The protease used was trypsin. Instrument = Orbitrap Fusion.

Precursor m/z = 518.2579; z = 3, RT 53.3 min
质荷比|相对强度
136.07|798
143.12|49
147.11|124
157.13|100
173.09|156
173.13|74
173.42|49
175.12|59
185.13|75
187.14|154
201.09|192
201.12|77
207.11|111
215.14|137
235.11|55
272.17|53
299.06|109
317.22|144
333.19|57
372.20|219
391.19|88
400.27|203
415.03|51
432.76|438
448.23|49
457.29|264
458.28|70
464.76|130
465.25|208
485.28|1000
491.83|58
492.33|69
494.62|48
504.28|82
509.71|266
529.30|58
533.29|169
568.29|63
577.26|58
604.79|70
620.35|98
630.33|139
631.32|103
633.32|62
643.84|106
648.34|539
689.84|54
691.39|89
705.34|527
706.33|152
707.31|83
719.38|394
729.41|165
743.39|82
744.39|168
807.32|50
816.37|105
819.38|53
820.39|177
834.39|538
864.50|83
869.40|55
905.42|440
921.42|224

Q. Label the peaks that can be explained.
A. 147.11 y1 +K; 317.22 y3 +GI; 533.29 y5 +SE; 705.34 y7 +GD; 834.39 y8 +E; 905.42 y9 +A; 372.20 b3 +RTN; 485.28 b4 +L; 648.34 b5 +Y; 719.38 b6 +A; 816.37 y8-H2O; 630.33 b5-H2O; 631.32 b5-NH3; 457.29 a4; 620.35 a5; 691.39 a6; 173.09 internal AE-CO; 201.09 internal AE; 207.11 internal YA-CO; 235.11 internal YA; 136.07 Imm-Y

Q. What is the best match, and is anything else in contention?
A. RTNLYAEGDSEGIK (0.99)

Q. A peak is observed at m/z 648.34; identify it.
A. The annotation at m/z 648.34 is b5, which stands for the first 5 residues (RTNLY), charge 1+.